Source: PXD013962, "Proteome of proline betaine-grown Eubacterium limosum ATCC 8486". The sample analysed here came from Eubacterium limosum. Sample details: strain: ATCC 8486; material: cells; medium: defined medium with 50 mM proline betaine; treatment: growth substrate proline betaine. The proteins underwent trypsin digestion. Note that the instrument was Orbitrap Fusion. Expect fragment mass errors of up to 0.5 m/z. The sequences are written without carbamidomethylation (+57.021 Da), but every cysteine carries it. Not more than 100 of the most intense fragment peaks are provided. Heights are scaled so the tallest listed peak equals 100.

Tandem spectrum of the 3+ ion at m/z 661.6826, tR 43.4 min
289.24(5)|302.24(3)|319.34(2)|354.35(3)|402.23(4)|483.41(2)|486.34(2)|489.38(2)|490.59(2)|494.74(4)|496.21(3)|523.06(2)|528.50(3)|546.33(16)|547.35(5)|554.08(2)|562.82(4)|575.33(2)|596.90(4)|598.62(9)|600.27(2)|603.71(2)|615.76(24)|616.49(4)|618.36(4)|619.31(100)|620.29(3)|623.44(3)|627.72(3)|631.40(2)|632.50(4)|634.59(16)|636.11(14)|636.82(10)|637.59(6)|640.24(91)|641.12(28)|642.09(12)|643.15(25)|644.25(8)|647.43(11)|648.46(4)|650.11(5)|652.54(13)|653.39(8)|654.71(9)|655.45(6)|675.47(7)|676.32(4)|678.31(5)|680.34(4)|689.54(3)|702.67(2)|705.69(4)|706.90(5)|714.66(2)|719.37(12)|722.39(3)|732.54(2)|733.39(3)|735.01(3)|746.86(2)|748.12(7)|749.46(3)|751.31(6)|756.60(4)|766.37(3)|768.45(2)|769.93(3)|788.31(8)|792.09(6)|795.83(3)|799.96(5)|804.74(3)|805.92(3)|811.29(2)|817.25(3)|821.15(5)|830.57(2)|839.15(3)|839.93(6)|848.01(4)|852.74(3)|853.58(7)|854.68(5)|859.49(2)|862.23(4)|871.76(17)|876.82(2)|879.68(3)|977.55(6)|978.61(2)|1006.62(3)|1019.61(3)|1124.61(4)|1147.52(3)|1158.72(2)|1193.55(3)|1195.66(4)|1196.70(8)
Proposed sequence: IFDFLNGAVFALEGSINR 90%
Modified residues: none
Chemical formula: C92H139N23O26
Theoretical neutral mass: 1982.0262 Da
Precursor error: -0.1 ppm
Backbone bonds with an ion: 7 of 17
Protein: Cell division protein SepF (sepF, A0AAC9QUH1)
Position in protein: 109-126
Organism: Eubacterium limosum
Neutral mass: 1982.026 Da
Order not shown by the fragments: I1-V9, G14-S15, N17-R18
Assignments: 289.24 = y2, 402.23 = y3, 546.33 = y5, 675.47 = y6, 859.49 = y8, 1006.62 = y9, 977.55 = b9, 1124.61 = b10, 1195.66 = b11, 598.62 = b11^2, 654.71 = b12^2, 719.37 = b13^2, 619.31 = b5-17, 547.35 = y5 iso1, 620.29 = b5-17 iso1, 978.61 = b9 iso1